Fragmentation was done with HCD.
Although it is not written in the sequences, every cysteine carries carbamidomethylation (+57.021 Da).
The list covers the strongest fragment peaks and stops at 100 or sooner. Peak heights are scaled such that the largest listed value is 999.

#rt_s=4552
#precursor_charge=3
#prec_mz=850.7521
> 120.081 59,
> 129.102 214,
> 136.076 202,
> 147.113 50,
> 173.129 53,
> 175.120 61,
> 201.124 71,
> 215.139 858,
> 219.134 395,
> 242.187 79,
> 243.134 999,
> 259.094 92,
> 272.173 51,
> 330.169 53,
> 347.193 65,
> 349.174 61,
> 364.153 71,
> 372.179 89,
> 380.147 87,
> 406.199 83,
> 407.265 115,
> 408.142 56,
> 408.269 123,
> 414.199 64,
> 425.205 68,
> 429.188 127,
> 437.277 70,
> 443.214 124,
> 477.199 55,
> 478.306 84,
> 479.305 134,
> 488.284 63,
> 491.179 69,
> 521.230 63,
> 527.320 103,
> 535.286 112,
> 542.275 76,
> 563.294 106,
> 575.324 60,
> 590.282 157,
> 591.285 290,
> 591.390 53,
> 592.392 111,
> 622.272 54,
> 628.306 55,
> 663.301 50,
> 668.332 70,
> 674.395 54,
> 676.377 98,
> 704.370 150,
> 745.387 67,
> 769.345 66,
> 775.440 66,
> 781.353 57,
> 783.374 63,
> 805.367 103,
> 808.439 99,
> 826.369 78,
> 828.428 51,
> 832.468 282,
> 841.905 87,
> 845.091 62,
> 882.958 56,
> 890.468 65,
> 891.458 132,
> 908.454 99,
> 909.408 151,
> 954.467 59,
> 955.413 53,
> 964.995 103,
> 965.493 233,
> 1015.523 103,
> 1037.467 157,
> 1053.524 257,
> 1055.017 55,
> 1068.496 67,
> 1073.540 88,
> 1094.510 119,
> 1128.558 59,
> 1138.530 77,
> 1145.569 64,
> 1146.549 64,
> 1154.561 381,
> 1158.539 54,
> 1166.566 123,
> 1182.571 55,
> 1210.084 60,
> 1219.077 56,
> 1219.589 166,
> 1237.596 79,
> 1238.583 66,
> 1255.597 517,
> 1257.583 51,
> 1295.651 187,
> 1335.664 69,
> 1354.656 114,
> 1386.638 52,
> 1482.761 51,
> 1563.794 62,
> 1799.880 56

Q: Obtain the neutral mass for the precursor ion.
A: The expression (m/z − 1.00728) × 3 evaluates to 2549.234 Da.

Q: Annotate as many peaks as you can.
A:
120.081	imm(F)
136.076	imm(Y)
201.124	y2-H2O+
215.139	a2+
219.134	y2+
242.187	int. LK
243.134	b2+
330.169	y3-NH3+
347.193	y3+
364.153	int. DTF
380.147	int. YDT
406.199	b3+
408.142	int. EYD
521.230	b4+
590.282	b10-NH3++
622.272	b5+
628.306	y11++
769.345	b6+
781.353	int. PNDKYY
783.374	y7-H2O+
826.369	b7+
845.091	precursor-NH3+++
882.958	y16-NH3++
891.458	y16++
955.413	b8+
964.995	y17++
965.493	y17++ iso1
1015.523	y18++
1068.496	b9+
1145.569	y20-H2O++
1154.561	y20++
1158.539	y10+
1166.566	b20++
1210.084	y21-H2O++
1219.077	y21++
1237.596	y11-H2O+
1238.583	y11-NH3+
1255.597	y11+
1295.651	b11+
1354.656	y12+
1482.761	y13+

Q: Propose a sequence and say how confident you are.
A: IEYDTFGELKVPNDKYYGAQTV 99%